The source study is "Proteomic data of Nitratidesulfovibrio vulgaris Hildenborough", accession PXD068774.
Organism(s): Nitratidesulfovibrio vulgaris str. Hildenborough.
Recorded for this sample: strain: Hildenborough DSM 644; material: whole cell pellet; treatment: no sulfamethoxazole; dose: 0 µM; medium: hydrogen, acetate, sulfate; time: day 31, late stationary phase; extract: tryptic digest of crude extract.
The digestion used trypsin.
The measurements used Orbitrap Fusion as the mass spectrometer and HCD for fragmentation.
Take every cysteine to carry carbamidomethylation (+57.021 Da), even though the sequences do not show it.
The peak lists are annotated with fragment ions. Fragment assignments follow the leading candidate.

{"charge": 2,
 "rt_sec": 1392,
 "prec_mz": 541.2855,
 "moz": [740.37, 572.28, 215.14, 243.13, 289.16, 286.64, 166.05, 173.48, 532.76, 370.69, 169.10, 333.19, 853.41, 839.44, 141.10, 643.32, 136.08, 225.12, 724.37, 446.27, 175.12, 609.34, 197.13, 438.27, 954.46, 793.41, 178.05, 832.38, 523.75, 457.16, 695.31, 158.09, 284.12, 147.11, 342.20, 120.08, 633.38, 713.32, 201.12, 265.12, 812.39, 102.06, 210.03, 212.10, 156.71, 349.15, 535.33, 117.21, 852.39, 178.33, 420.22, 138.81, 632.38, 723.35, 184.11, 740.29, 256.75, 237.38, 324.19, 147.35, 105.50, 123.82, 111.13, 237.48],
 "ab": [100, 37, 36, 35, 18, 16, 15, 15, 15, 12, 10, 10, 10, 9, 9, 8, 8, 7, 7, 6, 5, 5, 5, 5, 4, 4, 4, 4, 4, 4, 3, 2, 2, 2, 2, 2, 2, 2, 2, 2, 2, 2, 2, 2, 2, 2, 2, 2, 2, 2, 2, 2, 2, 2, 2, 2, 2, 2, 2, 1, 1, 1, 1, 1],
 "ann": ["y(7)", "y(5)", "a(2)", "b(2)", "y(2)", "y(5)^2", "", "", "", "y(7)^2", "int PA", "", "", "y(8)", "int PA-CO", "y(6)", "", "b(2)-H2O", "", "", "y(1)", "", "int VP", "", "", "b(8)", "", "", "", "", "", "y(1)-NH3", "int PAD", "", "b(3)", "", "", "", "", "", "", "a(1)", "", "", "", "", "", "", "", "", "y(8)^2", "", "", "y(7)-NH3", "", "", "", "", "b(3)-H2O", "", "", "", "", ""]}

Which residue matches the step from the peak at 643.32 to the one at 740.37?
It works out to 97.05, which fits proline (P) (residue mass 97.05).

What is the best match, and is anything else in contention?
EIVPAPADNR
Estimated probability: 99%
Not ruled out: none found
Likely interfering peptide: QTEDYITGR, 2+, precursor 541.76. Ions: 333.19 = y(3), 446.27 = y(4), 609.34 = y(5), 724.37 = y(6), 853.41 = y(7), 954.46 = y(8)